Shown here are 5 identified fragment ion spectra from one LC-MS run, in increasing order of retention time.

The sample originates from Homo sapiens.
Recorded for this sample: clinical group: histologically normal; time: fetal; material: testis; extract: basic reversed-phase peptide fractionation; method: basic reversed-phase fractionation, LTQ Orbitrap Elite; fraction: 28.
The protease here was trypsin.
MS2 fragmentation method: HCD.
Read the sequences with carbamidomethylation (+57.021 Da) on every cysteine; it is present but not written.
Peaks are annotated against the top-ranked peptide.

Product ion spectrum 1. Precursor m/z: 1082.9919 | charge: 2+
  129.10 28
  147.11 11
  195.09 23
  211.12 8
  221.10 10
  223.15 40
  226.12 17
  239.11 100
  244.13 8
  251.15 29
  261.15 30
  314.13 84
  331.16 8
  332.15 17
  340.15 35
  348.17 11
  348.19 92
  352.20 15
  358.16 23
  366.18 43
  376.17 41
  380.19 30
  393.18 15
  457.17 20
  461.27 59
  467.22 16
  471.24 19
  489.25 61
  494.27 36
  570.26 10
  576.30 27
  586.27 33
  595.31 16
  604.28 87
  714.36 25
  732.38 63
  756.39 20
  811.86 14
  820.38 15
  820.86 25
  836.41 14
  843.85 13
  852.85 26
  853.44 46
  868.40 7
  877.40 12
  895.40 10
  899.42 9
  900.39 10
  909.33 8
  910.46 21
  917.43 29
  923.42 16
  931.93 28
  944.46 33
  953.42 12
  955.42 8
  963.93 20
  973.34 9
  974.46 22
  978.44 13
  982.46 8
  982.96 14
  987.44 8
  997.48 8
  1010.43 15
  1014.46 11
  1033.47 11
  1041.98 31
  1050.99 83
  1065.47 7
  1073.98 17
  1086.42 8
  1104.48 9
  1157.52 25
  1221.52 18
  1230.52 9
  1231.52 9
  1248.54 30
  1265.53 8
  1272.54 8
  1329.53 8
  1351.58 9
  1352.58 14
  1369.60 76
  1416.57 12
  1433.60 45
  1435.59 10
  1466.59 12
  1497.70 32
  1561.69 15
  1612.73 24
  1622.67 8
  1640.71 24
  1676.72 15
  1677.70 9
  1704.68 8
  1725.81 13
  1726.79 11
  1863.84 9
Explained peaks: 147.11 y1+ +K, 261.15 y2+ +N, 348.19 y3+ +S, 461.27 y4+ +I, 576.30 y5+ +D, 820.38 y7+ +PM(+15.99), 917.43 y8+ +P, 974.46 y9+ +G, 1221.52 y11+ +CS, 1433.60 y13+ +PD, 1561.69 y14+ +K, 1676.72 y15+ +D, 895.40 y16++ +I, 963.93 y17++ +H, 1014.46 y18++ +T, 239.11 b2+ +HT, 376.17 b3+ +H, 489.25 b4+ +I, 604.28 b5+ +D, 732.38 b6+ +K, 944.46 b8+ +PD, 1104.48 b9+ +C, 1248.54 b11+ +SG, 852.85 b15++, 129.10 y1-H2O+, 244.13 y2-NH3+, 331.16 y3-NH3+, 756.39 y7-CH4SO+, 853.44 y8-CH4SO+, 899.42 y8-H2O+, 910.46 y9-CH4SO+, 997.48 y10-CH4SO+, 1157.52 y11-CH4SO+, 1272.54 y12-CH4SO+, 1369.60 y13-CH4SO+, 1416.57 y13-NH3+, 1497.70 y14-CH4SO+, 1612.73 y15-CH4SO+, 1725.81 y16-CH4SO+, 931.93 y17-CH4SO++, 955.42 y17-NH3++, 982.46 y18-CH4SO++, 221.10 b2-H2O+, 358.16 b3-H2O+, 471.24 b4-H2O+, 586.27 b5-H2O+, 714.36 b6-H2O+, 1230.52 b11-H2O+, 1640.71 b15-CH4SO+, 843.85 b15-H2O++, 900.39 b16-H2O++, 211.12 a2+, 1050.99 parent-CH4SO++, 1073.98 parent-H2O++, 223.15 internal HI-CO, 251.15 internal HI, 352.20 internal THI, 366.18 internal HID, 457.17 internal PPM(+15.99)D, 467.22 internal THID, 494.27 internal HIDK, 570.26 internal PPM(+15.99)DI, 982.96 y18-CH4SO++ isotope, 1231.52 b11-H2O+ isotope
Match: HTHIDKPDCSGPPM(+15.99)DISNK (0.99)
Elemental formula: C89H141N27O32S2 | Theoretical neutral mass: 2163.9677 Da | Bonds covered: 16 of 18 | From protein: Transmembrane 9 superfamily member 2 (TM9SF2, Q99805) | Measured neutral mass: 2163.969 Da

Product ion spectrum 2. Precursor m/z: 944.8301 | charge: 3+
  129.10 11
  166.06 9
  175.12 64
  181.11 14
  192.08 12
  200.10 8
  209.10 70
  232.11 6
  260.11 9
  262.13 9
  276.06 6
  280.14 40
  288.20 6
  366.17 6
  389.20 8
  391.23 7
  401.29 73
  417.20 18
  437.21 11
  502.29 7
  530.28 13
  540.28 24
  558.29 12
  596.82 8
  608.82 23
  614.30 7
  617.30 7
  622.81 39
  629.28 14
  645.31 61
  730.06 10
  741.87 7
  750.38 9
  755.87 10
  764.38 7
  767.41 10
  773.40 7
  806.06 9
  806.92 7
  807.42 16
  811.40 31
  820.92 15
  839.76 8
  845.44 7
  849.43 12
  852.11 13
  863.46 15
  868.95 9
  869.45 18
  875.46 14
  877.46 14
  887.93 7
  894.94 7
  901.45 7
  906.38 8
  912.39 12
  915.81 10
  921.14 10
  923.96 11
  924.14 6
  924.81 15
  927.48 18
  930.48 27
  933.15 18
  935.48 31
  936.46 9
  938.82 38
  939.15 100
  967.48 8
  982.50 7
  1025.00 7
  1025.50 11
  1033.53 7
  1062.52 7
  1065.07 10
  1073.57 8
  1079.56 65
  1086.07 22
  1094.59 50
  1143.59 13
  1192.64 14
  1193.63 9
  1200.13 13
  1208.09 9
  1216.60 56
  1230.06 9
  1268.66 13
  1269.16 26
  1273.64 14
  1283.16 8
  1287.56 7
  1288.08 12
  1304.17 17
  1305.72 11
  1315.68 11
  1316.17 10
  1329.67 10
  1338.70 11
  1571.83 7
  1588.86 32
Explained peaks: 175.12 y1+ +R, 288.20 y2+ +I, 401.29 y3+ +I, 767.41 y6+ +HND, 982.50 y8+ +SQ, 1079.56 y9+ +P, 540.28 y9++, 1192.64 y10+ +L, 596.82 y10++, 1305.72 y11+ +L, 1588.86 y13+ +PW, 1094.59 y18++, 875.46 y22+++, 921.14 y23+++ +H, 209.10 b2+ +AH, 280.14 b3+ +A, 417.20 b4+ +H, 530.28 b5+ +L, 645.31 b6+ +D, 558.29 b10++, 622.81 b11++ +E, 764.38 b13++ +PW, 820.92 b14++ +L, 877.46 b15++ +L, 1033.53 b18++ +PSQ, 1216.60 b21++ +HND, 1329.67 b23++ +II, 750.38 y6-NH3+, 1062.52 y9-NH3+, 1571.83 y13-NH3+, 1086.07 y18-NH3++, 1143.59 y19-NH3++, 1200.13 y20-NH3++, 1268.66 y21-NH3++, 1304.17 y22-NH3++, 262.13 b3-H2O+, 614.30 b11-NH3++, 755.87 b13-NH3++, 868.95 b15-NH3++, 1208.09 b21-NH3++, 181.11 a2+, 389.20 a4+, 502.29 a5+, 938.82 parent-H2O+++, 939.15 parent-NH3+++, 366.17 internal HLD, 437.21 internal AHLD, 869.45 b15-NH3++ isotope, 1269.16 y21-NH3++ isotope
Match: AHAHLDTGRREPWLLPSQHNDIIR (0.99)
Elemental formula: C124H194N42O35 | Theoretical neutral mass: 2831.4692 Da | Bonds covered: 16 of 23 | From protein: Neutral alpha-glucosidase AB (GANAB, Q14697) | Measured neutral mass: 2831.468 Da

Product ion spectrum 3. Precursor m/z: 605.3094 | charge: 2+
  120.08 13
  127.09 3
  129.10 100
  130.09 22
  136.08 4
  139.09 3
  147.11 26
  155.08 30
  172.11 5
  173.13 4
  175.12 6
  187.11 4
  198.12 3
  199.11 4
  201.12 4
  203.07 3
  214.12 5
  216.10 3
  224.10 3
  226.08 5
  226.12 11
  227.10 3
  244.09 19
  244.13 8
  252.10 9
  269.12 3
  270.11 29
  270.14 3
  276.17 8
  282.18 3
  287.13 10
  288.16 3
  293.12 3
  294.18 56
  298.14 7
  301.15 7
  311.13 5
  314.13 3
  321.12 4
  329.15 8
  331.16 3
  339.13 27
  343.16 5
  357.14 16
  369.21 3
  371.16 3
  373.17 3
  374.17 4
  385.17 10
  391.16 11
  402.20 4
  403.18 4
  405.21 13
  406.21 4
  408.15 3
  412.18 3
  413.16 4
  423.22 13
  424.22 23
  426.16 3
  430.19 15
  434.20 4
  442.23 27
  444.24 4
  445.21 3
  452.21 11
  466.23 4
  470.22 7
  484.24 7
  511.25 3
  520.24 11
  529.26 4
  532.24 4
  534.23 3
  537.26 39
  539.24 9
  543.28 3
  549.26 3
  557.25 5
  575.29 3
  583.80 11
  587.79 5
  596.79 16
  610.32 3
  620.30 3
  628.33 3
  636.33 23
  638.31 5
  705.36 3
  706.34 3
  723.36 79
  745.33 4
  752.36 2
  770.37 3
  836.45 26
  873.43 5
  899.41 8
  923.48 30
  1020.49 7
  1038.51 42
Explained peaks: 147.11 y1+ +K, 294.18 y2+ +F, 423.22 y3+ +E, 537.26 y4+ +N, 636.33 y5+ +V, 723.36 y6+ +S, 836.45 y7+ +L, 923.48 y8+ +S, 1038.51 y9+ +D, 172.11 b1+ +(+43.01)-K, 287.13 b2+ +D, 374.17 b3+ +S, 129.10 y1-H2O+, 130.09 y1-NH3+, 276.17 y2-H2O+, 405.21 y3-H2O+, 520.24 y4-NH3+, 705.36 y6-H2O+, 706.34 y6-NH3+, 1020.49 y9-H2O+, 269.12 b2-H2O+, 270.11 b2-NH3+, 357.14 b3-NH3+, 470.22 b4-NH3+, 557.25 b5-NH3+, 770.37 b7-NH3+, 899.41 b8-NH3+, 596.79 parent-NH3++, 173.13 internal SL-CO, 187.11 internal SV, 201.12 internal SL, 203.07 internal DS, 214.12 internal VN, 216.10 internal NE-CO, 226.08 internal NE-H2O, 244.09 internal NE, 270.14 internal SLS-H2O, 288.16 internal SLS, 301.15 internal SVN, 343.16 internal VNE, 391.16 internal NEF, 403.18 internal DSLS, 430.19 internal SVNE, 120.08 immonium F
Match: (+43.01)-KDSLSVNEFK (0.99)
Elemental formula: C52H84N14O19 | Theoretical neutral mass: 1208.6037 Da | Bonds covered: 9 of 9 | From protein: Protein S100-A13 (S100A13, Q99584) | Measured neutral mass: 1208.604 Da

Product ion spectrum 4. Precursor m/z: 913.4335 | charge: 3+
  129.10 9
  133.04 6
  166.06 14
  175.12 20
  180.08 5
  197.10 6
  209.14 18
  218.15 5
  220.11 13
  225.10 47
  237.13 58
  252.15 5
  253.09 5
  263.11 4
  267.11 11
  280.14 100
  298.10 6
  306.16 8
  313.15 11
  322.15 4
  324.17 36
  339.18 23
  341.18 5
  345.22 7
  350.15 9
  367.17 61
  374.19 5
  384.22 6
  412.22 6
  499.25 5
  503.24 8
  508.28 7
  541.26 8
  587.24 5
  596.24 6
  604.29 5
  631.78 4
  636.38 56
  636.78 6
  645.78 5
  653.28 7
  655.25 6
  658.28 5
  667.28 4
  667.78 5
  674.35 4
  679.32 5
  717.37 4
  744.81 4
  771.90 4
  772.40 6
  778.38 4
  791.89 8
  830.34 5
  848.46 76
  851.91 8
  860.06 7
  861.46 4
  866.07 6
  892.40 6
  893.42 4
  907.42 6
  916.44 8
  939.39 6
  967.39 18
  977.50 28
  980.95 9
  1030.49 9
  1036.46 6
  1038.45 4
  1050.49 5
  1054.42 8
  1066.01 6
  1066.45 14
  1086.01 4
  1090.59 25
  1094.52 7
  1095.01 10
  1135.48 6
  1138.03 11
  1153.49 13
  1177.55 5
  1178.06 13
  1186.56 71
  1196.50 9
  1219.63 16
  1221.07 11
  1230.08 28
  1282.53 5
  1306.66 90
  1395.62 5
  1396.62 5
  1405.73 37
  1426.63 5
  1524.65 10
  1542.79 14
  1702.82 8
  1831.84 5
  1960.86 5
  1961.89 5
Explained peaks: 175.12 y1+ +R, 345.22 y3+ +AV, 508.28 y4+ +Y, 636.38 y5+ +K, 848.46 y7+ +PD, 977.50 y8+ +E, 1090.59 y9+ +L, 1219.63 y10+ +E, 1306.66 y11+ +S, 1405.73 y12+ +V, 1542.79 y13+ +H, 771.90 y13++, 1702.82 y14+ +C, 851.91 y14++, 916.44 y15++ +E, 980.95 y16++ +E, 1030.49 y17++ +V, 1066.01 y18++ +A, 1094.52 y19++ +G, 1138.03 y20++ +S, 1186.56 y21++ +P, 1230.08 y22++ +S, 866.07 y23+++ +H, 280.14 b2+ +(+43.01)-VH, 367.17 b3+ +S, 679.32 b7+, 778.38 b8+ +V, 907.42 b9+ +E, 1036.46 b10+ +E, 1196.50 b11+ +C, 667.28 b12++ +H, 1086.01 y19-NH3++, 1177.55 y21-H2O++, 1178.06 y21-NH3++, 1221.07 y22-H2O++, 658.28 b12-H2O++, 252.15 a2+, 339.18 a3+, 197.10 internal HS-CO, 209.14 internal HV-CO, 225.10 internal HS, 237.13 internal HV, 298.10 internal CH, 306.16 internal HVS-H2O, 313.15 internal PSGA, 322.15 internal HSP, 324.17 internal HVS, 341.18 internal PDK, 412.22 internal PSGAV, 541.26 internal PSGAVE, 674.35 internal PDKYAV, 133.04 immonium C(cam), 667.78 b12++ isotope, 772.40 y13++ isotope
Match: (+43.01)-VHSPSGAVEECHVSELEPDKYAVR (0.99)
Elemental formula: C116H180N34O41S | Theoretical neutral mass: 2737.2766 Da | Bonds covered: 21 of 23 | From protein: Filamin-B (FLNB, O75369) | Measured neutral mass: 2737.279 Da

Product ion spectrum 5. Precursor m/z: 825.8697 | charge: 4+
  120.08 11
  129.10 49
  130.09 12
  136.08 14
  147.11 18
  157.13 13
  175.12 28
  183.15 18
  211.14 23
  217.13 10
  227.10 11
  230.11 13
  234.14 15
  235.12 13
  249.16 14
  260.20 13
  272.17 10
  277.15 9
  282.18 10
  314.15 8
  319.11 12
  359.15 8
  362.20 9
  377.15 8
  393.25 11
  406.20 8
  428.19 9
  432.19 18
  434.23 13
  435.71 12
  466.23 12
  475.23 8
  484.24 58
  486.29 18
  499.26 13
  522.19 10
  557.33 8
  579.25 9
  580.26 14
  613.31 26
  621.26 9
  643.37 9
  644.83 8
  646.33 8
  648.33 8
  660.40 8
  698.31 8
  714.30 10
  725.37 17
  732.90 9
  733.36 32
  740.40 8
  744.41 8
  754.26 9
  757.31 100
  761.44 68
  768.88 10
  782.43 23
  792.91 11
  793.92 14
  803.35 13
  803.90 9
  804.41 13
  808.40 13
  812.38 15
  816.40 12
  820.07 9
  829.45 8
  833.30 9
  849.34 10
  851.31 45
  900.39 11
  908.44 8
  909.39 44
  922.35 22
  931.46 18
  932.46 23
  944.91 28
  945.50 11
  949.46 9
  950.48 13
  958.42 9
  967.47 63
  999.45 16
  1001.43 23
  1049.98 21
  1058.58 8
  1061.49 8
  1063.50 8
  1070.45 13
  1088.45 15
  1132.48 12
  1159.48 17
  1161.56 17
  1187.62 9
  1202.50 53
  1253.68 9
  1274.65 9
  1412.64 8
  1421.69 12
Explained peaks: 147.11 y1+ +K, 234.14 y2+ +S, 362.20 y3+ +Q, 499.26 y4+ +H, 646.33 y5+ +F, 733.36 y6+ +S, 435.71 y7++ +H, 967.47 y8+ +P, 484.24 y8++, 803.35 y14++, 909.39 y16++ +PD, 944.91 y17++ +A, 1049.98 y19++ +PL, 757.31 b6+, 1001.43 b8+ +PF, 1202.50 b10+ +SN, 1412.64 b12+ +PL, 129.10 y1-H2O+, 130.09 y1-NH3+, 949.46 y8-H2O+, 475.23 y8-H2O++, 900.39 y16-H2O++, 1070.45 b9-H2O+, 698.31 b12-NH3++, 282.18 internal PLA, 522.19 internal PDGHD, 621.26 internal PDGHDV, 120.08 immonium F
Match: (+43.01)-PERDSEPFSNPLAPDGHDVDDPHSFHQSK (0.99)
Elemental formula: C141H202N42O51 | Theoretical neutral mass: 3299.4504 Da | Bonds covered: 14 of 28 | From protein: Protein Red (IK, Q13123) | Measured neutral mass: 3299.450 Da